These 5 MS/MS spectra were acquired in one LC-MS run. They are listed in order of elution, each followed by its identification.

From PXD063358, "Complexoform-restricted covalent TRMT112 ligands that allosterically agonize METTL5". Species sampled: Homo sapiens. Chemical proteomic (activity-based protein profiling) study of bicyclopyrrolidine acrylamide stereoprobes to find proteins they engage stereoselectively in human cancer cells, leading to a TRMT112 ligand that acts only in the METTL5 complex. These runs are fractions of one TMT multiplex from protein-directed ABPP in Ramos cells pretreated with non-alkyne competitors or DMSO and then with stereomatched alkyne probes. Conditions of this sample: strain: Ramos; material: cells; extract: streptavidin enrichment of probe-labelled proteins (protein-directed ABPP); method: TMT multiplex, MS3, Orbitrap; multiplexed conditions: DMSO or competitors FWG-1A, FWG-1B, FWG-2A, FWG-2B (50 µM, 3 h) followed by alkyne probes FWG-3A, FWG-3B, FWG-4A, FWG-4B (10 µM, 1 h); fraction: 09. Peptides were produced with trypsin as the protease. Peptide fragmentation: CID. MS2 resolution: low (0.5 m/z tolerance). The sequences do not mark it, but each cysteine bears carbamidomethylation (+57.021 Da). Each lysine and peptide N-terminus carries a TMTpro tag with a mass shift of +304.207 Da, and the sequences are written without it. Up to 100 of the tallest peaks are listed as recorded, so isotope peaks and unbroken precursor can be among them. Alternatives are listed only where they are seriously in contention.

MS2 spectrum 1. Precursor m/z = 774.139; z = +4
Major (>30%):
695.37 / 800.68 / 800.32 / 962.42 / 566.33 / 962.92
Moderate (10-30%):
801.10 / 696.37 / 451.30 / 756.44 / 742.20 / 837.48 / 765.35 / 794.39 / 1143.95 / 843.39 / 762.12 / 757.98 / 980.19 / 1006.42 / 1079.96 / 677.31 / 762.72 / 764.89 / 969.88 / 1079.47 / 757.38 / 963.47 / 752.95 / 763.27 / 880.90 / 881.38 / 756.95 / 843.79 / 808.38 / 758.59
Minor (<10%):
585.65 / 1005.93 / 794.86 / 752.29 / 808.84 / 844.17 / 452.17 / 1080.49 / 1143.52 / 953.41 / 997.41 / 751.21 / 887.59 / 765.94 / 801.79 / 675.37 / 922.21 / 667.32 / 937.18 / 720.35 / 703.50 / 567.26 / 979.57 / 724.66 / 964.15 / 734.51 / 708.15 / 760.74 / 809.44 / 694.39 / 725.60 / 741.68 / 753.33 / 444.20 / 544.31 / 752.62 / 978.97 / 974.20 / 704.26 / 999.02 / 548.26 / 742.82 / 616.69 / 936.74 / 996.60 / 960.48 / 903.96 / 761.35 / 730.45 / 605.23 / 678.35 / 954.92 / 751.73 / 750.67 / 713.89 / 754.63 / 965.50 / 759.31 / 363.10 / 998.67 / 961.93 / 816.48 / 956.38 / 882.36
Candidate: NNVAIAVTYNHDGSYSM[+15.9949]QIEDK
How sure: almost certain
Elemental formula: C121[13C]14H211N31[15N]4O45S
Source protein: Methylcrotonoyl-CoA carboxylase subunit alpha, mitochondrial (MCCC1, Q96RQ3)
Species: Homo sapiens
Fragment matches: y1 451.30; y1 isotope 452.17; y2 566.33; y2 isotope 567.26; y3-H2O 677.31; y3 695.37; y3 isotope 696.37; y4 808.38; b12++ 808.84; b5 816.48; b13++ 837.48; b14++ 880.90; b6 887.59; b15++ 962.42; b16++ 1005.93; b17++ 1079.96; b18++ 1143.52

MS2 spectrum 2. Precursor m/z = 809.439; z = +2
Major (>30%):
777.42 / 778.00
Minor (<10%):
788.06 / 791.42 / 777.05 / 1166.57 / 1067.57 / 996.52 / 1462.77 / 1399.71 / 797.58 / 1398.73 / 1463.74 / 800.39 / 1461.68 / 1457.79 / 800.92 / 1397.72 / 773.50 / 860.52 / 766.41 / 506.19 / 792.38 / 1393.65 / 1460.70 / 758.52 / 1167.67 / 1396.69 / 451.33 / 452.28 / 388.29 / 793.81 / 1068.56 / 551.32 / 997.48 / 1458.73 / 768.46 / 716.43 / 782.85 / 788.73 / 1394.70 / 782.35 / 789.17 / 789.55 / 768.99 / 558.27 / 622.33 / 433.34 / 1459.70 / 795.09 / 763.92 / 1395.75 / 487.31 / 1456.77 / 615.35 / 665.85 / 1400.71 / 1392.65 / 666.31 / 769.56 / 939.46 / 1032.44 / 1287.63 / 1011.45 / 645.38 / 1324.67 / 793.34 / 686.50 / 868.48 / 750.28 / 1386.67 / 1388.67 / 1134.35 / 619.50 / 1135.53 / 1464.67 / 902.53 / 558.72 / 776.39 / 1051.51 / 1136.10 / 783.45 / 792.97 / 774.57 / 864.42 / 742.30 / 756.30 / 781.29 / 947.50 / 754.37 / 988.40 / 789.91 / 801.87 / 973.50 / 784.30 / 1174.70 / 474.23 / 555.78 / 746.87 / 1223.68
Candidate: M[+15.9949]VAGANFYIVGR
How sure: highly likely
Elemental formula: C67[13C]7H117N17[15N]2O19S
Source protein: Bifunctional 3'-phosphoadenosine 5'-phosphosulfate synthase 1 (PAPSS1, O43252)
Species: Homo sapiens
Fragment matches: y9 996.52; y9 isotope 997.48; y10 1067.57; y10 isotope 1068.56; y11 1166.57; y11 isotope 1167.67

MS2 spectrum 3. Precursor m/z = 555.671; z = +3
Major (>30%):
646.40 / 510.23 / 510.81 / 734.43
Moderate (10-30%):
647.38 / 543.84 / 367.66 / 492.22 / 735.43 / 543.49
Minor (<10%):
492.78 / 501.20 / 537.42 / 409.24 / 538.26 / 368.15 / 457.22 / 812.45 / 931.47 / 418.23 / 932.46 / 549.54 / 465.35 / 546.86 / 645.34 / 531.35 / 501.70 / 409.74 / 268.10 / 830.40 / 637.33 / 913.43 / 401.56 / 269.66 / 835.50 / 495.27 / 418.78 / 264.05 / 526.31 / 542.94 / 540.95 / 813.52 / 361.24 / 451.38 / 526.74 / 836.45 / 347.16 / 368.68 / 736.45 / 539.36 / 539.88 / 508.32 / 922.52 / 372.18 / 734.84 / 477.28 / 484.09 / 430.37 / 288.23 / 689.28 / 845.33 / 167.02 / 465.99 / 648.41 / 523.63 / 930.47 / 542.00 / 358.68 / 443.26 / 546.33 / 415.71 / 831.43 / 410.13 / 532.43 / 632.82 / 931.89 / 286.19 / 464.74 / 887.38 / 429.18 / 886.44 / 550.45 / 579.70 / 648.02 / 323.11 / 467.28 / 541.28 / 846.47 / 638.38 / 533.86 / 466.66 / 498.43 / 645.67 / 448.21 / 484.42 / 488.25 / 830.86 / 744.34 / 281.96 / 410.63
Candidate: LLDPSTPVHILR
How sure: almost certain
Elemental formula: C70[13C]7H130N18[15N]2O20
Source protein: DDB1- and CUL4-associated factor 16 (DCAF16, Q9NXF7)
Species: Homo sapiens
Fragment matches: y4++ 269.66; y6++ 367.66; y7-H2O++ 409.24; b6-H2O++ 457.22; y9-H2O++ 501.20; y9++ 510.23; b2 531.35; b2 isotope 532.43; y5 637.33; y5 isotope 638.38; b3 646.40; b3 isotope 647.38; y6 734.43; b5-H2O 812.45; b5-H2O isotope 813.52; b5 830.40; y7 835.50; b6-H2O 913.43; b6 931.47

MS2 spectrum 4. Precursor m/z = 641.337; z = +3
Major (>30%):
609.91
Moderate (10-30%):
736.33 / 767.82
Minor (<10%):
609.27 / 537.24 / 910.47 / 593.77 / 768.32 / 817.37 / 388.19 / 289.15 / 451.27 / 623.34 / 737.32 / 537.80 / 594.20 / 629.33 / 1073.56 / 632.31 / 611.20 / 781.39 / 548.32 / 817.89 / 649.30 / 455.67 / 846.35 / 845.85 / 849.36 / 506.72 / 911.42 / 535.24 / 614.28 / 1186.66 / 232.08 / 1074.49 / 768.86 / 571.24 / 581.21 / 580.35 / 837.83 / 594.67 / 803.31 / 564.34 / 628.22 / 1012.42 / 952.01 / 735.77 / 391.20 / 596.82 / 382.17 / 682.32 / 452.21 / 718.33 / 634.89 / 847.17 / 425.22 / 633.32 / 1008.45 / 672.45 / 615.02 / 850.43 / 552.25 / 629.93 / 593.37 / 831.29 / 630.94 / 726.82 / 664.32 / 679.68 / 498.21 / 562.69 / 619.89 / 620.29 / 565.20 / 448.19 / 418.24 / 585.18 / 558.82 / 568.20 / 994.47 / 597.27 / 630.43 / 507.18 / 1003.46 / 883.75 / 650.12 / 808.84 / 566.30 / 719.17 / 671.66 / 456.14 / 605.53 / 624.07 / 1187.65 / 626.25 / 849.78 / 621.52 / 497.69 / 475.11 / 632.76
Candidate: LYTVEYLSNM[+15.9949]VGGR
How sure: almost certain
Elemental formula: C79[13C]7H137N19[15N]2O26S
Source protein: Bleomycin hydrolase (BLMH, Q13867)
Species: Homo sapiens
Fragment matches: y3 289.15; y4 388.19; y9++ 506.72; y5 535.24; b7++ 593.77; y6-NH3 632.31; y6 649.30; y6 isotope 650.12; y7 736.33; y7 isotope 737.32; b10++ 767.82; b4 781.39; b11++ 817.37; b12++ 845.85; y8 849.36; b5 910.47; b5 isotope 911.42; b6 1073.56; b6 isotope 1074.49

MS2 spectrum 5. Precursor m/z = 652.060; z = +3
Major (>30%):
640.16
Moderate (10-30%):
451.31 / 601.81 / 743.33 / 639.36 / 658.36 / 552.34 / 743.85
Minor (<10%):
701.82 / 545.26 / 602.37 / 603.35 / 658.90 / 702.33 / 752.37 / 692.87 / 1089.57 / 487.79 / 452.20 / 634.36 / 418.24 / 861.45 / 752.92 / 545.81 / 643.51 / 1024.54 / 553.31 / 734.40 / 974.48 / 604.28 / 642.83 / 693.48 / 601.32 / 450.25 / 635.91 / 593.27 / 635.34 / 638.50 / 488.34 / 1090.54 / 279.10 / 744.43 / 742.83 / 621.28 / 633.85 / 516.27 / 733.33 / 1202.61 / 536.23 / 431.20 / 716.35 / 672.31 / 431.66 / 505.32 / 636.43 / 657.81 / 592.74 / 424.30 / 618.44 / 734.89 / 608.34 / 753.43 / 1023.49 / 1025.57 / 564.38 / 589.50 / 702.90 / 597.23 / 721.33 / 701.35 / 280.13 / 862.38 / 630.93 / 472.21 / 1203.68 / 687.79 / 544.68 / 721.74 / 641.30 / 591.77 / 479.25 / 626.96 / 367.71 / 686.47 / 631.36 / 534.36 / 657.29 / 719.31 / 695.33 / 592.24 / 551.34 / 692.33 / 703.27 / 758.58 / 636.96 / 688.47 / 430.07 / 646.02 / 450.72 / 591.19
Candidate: ISLDQIDLLSTK
How sure: almost certain
Elemental formula: C75[13C]14H154N16[15N]4O27
Source protein: DNA primase large subunit (PRIM2, P49643)
Species: Homo sapiens
Fragment matches: b1 418.24; y1 451.31; y1 isotope 452.20; b6++ 487.79; b7++ 545.26; y2 552.34; y2 isotope 553.31; b8++ 601.81; y3 639.36; b9++ 658.36; b10-H2O++ 692.87; b10++ 701.82; b11-H2O++ 743.33; b5 861.45; b5 isotope 862.38; b7 1089.57; b7 isotope 1090.54